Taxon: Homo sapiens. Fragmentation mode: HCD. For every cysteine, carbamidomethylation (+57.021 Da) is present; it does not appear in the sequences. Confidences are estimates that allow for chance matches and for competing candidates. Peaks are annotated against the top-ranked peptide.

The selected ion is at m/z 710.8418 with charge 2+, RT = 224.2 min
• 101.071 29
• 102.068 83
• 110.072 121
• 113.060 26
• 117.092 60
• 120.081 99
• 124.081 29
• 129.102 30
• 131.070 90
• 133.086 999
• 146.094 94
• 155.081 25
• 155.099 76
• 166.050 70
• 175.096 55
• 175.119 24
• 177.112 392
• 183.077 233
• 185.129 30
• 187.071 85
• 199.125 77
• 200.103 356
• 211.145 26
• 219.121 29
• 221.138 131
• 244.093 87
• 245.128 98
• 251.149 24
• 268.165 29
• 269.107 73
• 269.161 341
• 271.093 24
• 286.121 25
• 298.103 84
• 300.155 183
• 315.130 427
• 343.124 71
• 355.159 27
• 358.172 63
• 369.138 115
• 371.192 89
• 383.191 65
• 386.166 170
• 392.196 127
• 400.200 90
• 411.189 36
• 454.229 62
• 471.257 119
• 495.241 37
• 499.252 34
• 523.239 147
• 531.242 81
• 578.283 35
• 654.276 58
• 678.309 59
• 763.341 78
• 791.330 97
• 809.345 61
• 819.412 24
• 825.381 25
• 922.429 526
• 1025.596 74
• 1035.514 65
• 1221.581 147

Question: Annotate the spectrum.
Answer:
ion	m/z
Q immonium	101.071
H immonium	110.072
F immonium	120.081
b2-NH3	183.077
internal AL	185.129
internal DA	187.071
b2	200.103
internal LP	211.145
internal QD	244.093
internal PF	245.128
y2-H2O	251.149
internal MH	269.107
y2	269.161
b3-NH3	298.103
internal DAL	300.155
b3	315.130
a4	358.172
b4-NH3	369.138
b4	386.166
internal PFF	392.196
y3	400.200
a5	471.257
b5	499.252
internal PFFM	523.239
y4	531.242
internal PFFMM	654.276
y5	678.309
y6	825.381
y7	922.429
y8	1035.514
y10	1221.581

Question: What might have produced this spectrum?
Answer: AQDALPFFMMHL (confidence 99%)

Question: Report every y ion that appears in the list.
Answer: y2, y3, y4, y5, y6, y7, y8 and y10.

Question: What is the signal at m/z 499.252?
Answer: m/z 499.252 is labelled b5, which refers to the first 5 residues (AQDAL), charge 1+.

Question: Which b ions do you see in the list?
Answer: b2, b3, b4 and b5.

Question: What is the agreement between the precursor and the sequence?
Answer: A theoretical m/z of 710.8412 puts the error at +0.8 ppm.